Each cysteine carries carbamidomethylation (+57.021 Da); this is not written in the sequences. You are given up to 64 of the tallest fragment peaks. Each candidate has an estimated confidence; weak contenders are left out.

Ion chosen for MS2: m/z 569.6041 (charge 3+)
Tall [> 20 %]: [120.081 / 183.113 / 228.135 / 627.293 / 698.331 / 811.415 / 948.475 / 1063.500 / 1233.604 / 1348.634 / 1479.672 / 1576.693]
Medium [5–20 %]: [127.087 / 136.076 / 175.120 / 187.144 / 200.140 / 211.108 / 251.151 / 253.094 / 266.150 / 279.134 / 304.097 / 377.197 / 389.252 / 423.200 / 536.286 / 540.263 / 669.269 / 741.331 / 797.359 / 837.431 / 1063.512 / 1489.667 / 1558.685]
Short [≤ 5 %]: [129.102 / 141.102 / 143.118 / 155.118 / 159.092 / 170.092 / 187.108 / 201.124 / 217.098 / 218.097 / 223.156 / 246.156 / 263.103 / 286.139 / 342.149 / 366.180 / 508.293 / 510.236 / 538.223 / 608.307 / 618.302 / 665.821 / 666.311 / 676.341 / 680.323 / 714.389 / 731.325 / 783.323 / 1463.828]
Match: LNMDGLDHIASYMAR, 99%
PTMs: none; Monoisotopic mass: 1705.7916 Da; Explained intensity: 74%; From protein: Glutathione transferase GstA (gstA, A0A7H8UI24); Species: Enterobacter cloacae; Precursor neutral mass: 1705.790 Da
Annotation: y1 +R 175.120; y2 +A 246.156; y3 +M 377.197; y4 +Y 540.263; y5 +S 627.293; y6 +A 698.331; y7 +I 811.415; y8 +H 948.475; y9 +D 1063.500; y11 +GL 1233.604; y12 +D 1348.634; y13 +M 1479.672; y14^2 +N 797.359; b2 +LN 228.135; b13^2 731.325; y6-H2O 680.323; y11-H2O^2 608.307; y12-NH3^2 666.311; y14-NH3 1576.693; b2-NH3 211.108; b3-NH3 342.149; b7-H2O 741.331; a2 200.140; internal HI-CO 223.156; internal HI 251.151; internal DH 253.094; internal DGL 286.139; internal MDG 304.097; internal LDH 366.180; internal GLDH 423.200; Imm-Y 136.076

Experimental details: The specimen is from Enterobacter cloacae. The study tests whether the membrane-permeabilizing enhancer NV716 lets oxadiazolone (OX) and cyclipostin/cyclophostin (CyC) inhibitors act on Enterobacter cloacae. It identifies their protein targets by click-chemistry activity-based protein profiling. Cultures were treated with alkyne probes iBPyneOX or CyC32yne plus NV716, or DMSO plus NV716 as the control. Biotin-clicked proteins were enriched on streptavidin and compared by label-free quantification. Enzyme used for proteolysis: trypsin. MS instrument: Q Exactive Plus. Fragments with a clear isotope pattern were recalculated as singly charged ions.